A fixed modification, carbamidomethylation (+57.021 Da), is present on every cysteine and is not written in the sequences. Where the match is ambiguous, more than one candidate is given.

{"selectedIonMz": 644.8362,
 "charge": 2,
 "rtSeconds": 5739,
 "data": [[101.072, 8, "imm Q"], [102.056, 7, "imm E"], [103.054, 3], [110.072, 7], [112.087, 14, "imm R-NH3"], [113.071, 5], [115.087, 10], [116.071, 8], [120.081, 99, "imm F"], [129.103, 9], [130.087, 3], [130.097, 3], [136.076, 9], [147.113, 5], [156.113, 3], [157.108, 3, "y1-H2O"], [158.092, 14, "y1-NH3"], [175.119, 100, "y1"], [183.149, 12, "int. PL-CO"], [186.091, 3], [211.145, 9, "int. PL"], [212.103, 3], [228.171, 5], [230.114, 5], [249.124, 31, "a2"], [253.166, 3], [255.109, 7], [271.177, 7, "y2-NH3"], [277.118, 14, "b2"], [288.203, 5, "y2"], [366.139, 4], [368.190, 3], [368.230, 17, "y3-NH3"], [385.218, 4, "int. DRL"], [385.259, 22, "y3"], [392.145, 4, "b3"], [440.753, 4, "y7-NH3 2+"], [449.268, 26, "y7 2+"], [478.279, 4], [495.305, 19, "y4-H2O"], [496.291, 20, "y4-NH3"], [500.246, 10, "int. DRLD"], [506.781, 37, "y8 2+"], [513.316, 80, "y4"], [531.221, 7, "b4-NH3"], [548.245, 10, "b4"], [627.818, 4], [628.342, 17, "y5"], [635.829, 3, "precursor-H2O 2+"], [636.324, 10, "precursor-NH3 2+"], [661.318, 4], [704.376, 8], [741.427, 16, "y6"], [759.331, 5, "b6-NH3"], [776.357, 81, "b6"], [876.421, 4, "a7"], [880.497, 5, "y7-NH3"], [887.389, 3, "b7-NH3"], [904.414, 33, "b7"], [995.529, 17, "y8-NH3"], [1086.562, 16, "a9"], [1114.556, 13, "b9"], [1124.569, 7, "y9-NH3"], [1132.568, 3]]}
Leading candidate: FEDRLDQPLR (0.99)
PTMs: none; Theoretical neutral mass: 1287.6571 Da; Precursor mass error: +0.5 ppm; Explained intensity: 87%; Backbone bonds with an ion: 8 of 9; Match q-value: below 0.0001; Source protein: Inosine-5'-monophosphate dehydrogenase (guaB, A0ABR4REA7); Organism: Bordetella bronchiseptica; Neutral mass: 1287.658 Da; Order not shown by the fragments: F1-E2

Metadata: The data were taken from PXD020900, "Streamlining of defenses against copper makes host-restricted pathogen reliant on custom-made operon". Source organism: Bordetella bronchiseptica. Digest: trypsin. The mass spectrometer used for acquisition was Q Exactive.